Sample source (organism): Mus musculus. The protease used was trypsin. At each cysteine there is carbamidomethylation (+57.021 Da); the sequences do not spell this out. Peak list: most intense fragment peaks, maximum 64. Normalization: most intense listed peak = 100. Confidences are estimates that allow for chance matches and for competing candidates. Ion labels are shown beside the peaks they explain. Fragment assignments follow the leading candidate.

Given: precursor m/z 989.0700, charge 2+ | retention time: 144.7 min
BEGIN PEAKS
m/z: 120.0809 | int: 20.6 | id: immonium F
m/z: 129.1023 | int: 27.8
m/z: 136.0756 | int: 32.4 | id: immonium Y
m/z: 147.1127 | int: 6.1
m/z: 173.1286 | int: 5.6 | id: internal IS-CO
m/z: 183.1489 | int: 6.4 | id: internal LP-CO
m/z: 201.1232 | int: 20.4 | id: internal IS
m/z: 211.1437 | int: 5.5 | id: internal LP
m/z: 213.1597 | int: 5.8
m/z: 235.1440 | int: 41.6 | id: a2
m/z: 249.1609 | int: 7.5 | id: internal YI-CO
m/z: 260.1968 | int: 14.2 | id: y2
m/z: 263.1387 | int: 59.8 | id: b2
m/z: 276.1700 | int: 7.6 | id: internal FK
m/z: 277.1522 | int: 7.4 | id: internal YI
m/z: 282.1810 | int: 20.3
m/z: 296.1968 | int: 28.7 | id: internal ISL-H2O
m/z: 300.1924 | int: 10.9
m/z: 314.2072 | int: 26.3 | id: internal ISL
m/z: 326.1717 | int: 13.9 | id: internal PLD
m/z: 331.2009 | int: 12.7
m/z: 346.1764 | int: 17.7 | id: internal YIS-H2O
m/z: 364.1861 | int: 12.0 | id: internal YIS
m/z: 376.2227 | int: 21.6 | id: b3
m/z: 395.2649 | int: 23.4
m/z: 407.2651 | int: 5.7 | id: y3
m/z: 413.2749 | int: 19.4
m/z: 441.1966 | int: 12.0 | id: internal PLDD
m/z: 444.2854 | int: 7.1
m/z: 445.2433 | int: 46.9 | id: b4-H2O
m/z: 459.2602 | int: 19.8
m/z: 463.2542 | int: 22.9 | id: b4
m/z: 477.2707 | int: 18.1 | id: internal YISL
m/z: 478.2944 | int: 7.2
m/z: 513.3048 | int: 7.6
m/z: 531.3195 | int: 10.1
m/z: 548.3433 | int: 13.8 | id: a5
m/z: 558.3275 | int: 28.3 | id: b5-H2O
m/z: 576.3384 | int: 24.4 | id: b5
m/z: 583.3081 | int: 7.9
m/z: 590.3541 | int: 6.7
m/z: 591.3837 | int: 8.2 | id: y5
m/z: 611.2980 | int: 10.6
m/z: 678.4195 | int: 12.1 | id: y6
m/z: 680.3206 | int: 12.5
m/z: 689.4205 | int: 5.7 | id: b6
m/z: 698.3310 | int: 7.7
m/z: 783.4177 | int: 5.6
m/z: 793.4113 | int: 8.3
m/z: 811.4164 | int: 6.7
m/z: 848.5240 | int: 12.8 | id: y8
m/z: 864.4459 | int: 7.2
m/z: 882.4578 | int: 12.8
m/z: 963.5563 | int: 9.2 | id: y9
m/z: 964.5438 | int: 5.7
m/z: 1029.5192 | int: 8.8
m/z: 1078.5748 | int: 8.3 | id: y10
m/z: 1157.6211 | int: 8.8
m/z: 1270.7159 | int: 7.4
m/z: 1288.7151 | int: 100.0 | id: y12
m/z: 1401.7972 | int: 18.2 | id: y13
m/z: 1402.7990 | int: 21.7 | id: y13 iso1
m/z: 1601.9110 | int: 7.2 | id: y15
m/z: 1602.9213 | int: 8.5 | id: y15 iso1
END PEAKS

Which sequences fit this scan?
VYISLLPLDDGLSLAFKI
Certainty: 99%
Also possible: none in contention